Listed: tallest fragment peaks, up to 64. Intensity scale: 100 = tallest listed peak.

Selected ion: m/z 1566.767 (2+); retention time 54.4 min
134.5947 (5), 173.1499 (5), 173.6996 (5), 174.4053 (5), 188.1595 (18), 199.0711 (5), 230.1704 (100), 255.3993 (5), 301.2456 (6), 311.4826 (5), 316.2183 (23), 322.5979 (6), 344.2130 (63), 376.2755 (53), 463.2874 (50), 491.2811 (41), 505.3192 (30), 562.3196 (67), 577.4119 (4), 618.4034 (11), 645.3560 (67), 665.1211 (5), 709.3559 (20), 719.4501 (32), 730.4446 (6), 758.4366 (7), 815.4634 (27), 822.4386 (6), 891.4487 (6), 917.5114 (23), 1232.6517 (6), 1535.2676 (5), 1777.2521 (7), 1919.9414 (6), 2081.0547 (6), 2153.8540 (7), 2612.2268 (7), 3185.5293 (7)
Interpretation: (tmt)-NFAM(ox)IGLGC(cam)GEGGEVVVTDM(ox)DTIEK(tmt) [good]
Modifications: a TMT 6/10/11-plex tag on the N-terminus, oxidation on M4, carbamidomethylation on C9, oxidation on M20 and a TMT 6/10/11-plex tag on K25 | Calculated monoisotopic mass: 3131.5231 Da | Share of listed intensity explained: 83% | Precursor neutral mass: 3131.519 Da | Residues the ladder does not order: G6-D21
Annotation:
cleaved tag 230.17
b3 562.32
b4-CH4SO 645.36
b1 344.21
y1 376.28
a2 463.29
b2 491.28
y4 719.45
y2 505.32
b6-CH4SO 815.46
a1 316.22
y6-CH4SO 917.51
b4 709.36
y3 618.40
b5-CH4SO 758.44
b5 822.44
y9-CH4SO 1232.65

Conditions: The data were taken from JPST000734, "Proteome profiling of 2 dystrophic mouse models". Organism of origin: Mus musculus. The protease used was trypsin. For these measurements the instrument was Q Exactive and fragmentation was done by HCD.